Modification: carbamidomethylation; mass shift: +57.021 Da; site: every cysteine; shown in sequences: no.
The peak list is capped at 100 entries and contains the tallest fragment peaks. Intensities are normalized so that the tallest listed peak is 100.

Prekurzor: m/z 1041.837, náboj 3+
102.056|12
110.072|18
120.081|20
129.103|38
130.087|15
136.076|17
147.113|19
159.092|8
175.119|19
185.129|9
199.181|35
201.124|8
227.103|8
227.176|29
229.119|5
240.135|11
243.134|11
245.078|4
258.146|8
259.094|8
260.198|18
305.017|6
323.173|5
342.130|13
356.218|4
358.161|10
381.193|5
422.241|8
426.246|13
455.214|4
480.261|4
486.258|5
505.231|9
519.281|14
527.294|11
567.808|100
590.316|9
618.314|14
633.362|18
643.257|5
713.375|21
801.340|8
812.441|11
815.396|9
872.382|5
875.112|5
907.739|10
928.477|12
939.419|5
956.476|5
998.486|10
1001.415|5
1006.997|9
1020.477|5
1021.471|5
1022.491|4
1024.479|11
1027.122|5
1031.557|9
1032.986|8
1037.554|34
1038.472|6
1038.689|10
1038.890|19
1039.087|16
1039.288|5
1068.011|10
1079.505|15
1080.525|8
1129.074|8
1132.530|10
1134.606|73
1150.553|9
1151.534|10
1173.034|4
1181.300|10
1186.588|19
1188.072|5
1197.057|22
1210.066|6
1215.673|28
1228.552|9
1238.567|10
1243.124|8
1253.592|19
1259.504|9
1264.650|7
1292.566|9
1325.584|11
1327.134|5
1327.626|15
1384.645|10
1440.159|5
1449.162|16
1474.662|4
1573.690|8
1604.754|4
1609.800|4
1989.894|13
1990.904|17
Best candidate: LLEDFLEEAEREQEEEPPQVWTGPPR, probability 0.99
Modified residues: none; Molecular formula: C138H207N35O48; Explained intensity: 51%; Organism: Homo sapiens; Residues whose order the peaks leave open: A9-E16, P18-Q19, G23-P25
Fragment ions: 567.808 = y10^2; 1134.606 = y10; 199.181 = a2; 1037.554 = y9; 227.176 = b2; 1197.057 = y20^2; 713.375 = y6; 120.081 = imm(F); 1253.592 = y21^2; 175.119 = y1; 1990.904 = b16 isotope; 1449.162 = y24^2; 1327.626 = y22^2 isotope; 519.281 = y9^2; 618.314 = b5; 1989.894 = b16; 426.246 = y4; 102.056 = imm(E); 812.441 = y7; 527.294 = y5; 243.134 = int LE; 1384.645 = y23^2; 1132.530 = y19^2; 358.161 = int LED; 1068.011 = y18^2; 505.231 = int LEDF; 590.316 = a5; 159.092 = imm(W); 227.103 = int EP; 259.094 = int EE; 422.241 = int PPQV; 1327.134 = y22^2; 1440.159 = y24-18^2; 323.173 = int PPQ; 245.078 = int ED; 356.218 = b3

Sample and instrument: Sample source (organism): Homo sapiens. Sample conditions: material: kidney tissue; method: LC-MS/MS, Q Exactive HF. Peptides were produced with trypsin as the protease. Fragmentation technique: HCD.